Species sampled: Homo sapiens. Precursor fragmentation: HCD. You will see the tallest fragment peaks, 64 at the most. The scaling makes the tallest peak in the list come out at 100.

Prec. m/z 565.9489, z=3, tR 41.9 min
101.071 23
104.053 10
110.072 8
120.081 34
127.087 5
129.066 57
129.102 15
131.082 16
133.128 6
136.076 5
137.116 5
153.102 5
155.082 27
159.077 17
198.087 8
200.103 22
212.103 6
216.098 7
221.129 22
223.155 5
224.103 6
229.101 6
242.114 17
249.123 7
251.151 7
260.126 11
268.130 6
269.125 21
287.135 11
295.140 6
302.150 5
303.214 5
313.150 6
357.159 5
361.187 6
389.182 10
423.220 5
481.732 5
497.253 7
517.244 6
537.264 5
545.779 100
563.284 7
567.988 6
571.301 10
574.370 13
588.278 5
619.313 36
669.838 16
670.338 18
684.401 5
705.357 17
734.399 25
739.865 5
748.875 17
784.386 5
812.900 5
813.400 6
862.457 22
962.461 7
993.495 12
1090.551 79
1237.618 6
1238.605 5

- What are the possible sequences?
  AGASATFPMQC(+57.02)SALRK (0.99)

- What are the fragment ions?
  303.214: y2 +RK; 574.370: y5 +SAL; 734.399: y6 +C(+57.02); 862.457: y7 +Q; 993.495: y8 +M; 497.253: y8++; 1090.551: y9 +P; 545.779: y9++; 1237.618: y10 +F; 619.313: y10++; 669.838: y11++ +T; 705.357: y12++ +A; 748.875: y13++ +S; 784.386: y14++ +A; 812.900: y15++ +G; 129.066: b2 +AG; 200.103: b3 +A; 287.135: b4 +S; 129.102: y1-H2O; 423.220: y7-NH3++; 537.264: y9-NH3++; 739.865: y13-H2O++; 269.125: b4-H2O; 588.278: b7-H2O; 101.071: a2; 131.082: internal AS-CO; 159.077: internal AS; 198.087: internal GAS-H2O; 216.098: internal GAS; 221.129: internal TF-CO; 229.101: internal PM; 242.114: internal SAT-H2O; 249.123: internal TF; 260.126: internal SAT; 357.159: internal PMQ; 104.053: imm. M; 120.081: imm. F; 670.338: y11++ iso1; 813.400: y15++ iso1

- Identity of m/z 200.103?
  The annotation at m/z 200.103 is b3, which stands for the first 3 residues (AGA), charge 1+.

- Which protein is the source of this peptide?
  Eukaryotic translation initiation factor 5A-1 (EIF5A, P63241), residues 12 to 27; the same sequence is also encoded elsewhere (other genes: 1).